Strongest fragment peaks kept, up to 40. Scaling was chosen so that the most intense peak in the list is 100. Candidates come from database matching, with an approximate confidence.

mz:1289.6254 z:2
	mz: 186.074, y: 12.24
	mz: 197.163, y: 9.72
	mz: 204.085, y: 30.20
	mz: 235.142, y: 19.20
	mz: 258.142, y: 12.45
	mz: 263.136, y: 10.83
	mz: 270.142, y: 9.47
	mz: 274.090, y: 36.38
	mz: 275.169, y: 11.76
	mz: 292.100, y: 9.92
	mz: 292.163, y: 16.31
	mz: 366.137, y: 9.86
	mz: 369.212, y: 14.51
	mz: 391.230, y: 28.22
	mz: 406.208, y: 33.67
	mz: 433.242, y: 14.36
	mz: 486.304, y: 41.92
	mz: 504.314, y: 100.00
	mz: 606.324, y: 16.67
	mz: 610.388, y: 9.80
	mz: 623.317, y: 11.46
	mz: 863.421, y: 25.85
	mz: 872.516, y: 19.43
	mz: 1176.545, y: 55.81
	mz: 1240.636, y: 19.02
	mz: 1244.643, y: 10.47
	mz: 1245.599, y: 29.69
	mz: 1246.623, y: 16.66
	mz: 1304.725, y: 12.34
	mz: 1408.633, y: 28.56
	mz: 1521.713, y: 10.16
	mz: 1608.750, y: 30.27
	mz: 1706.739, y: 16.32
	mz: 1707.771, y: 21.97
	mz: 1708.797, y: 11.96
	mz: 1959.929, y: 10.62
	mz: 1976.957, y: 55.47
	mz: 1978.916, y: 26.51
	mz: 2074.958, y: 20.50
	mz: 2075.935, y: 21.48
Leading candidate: VYKLPTAVSLYS(ph)PTDEQSIMQK (prob. 99%)
PTMs: phosphorylation on S12; Chemical formula: C112H181N26O39PS; Precursor error: -2.9 ppm; Backbone bonds with an ion: 9 of 21; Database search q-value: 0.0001; Measured neutral mass: 2577.236 Da
Annotation:
275.17	y2
406.21	y3
606.32	y5
863.42	y7
1176.55	y10
263.14	b2
391.23	b3
504.31	b4
872.52	b8
258.14	y2-NH3
1408.63	y12-H3PO4
1521.71	y13-H3PO4
1608.75	y14-H3PO4
1976.96	y18-H3PO4
486.30	b4-H2O
235.14	a2
1240.64	precursor-H3PO4++
270.14	int(PTA)
292.16	int(YK)
369.21	int(PTAV)

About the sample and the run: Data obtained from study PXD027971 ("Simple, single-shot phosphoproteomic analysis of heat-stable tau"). The study's record names Macaca mulatta and Rattus norvegicus. Sample details: material: dorsolateral prefrontal cortex; time: 7 years of age; age group: young; extract: heat-stable fraction, TiO2 phosphopeptide enrichment. Digestion enzyme: trypsin. For these measurements the instrument was Q Exactive.